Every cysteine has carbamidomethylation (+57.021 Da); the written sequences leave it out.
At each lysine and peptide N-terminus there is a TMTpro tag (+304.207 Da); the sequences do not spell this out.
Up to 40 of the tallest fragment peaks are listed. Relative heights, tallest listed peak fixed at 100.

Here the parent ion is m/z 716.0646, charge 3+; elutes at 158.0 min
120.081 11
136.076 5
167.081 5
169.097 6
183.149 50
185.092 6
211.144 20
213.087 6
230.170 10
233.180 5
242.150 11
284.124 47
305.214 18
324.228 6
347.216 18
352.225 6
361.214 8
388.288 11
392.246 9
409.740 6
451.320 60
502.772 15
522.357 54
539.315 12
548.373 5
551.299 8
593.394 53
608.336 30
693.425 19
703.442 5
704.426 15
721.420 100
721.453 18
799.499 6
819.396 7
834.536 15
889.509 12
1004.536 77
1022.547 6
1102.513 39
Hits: {"SFS[Phospho]LPADPILQAAK": "confident, 99%"}
PTMs: phosphorylation on S3
Theoretical neutral mass: 2145.1732 Da
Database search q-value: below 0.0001
Source protein: Protein phosphatase 1 regulatory subunit 3G (PPP1R3G, B7ZBB8)
Protein positions: 84-97
Species: Homo sapiens
Order not fixed by the main ion series: S3-L4, P5-D7, P8-I9
Matched peaks: 451.320 (y1), 522.357 (y2), 593.394 (y3), 721.453 (y4), 834.536 (y5), 392.246 (b1), 539.315 (b2), 819.396 (b4), 1102.513 (b7), 703.442 (y4-H2O), 704.426 (y4-NH3), 608.336 (b3-H3PO4), 721.420 (b4-H3PO4), 889.509 (b6-H3PO4), 1004.536 (b7-H3PO4), 169.097 (internal PA), 183.149 (internal LP-CO), 185.092 (internal DP-CO), 211.144 (internal LP), 213.087 (internal DP), 242.150 (internal LQ), 284.124 (internal PAD), 324.228 (internal PIL), 120.081 (immonium F), 305.214 (whole tag)

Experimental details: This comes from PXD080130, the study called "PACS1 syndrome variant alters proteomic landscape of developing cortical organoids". The analysed material came from Homo sapiens. Protease: trypsin. Data were collected with HCD fragmentation on Orbitrap Fusion Lumos.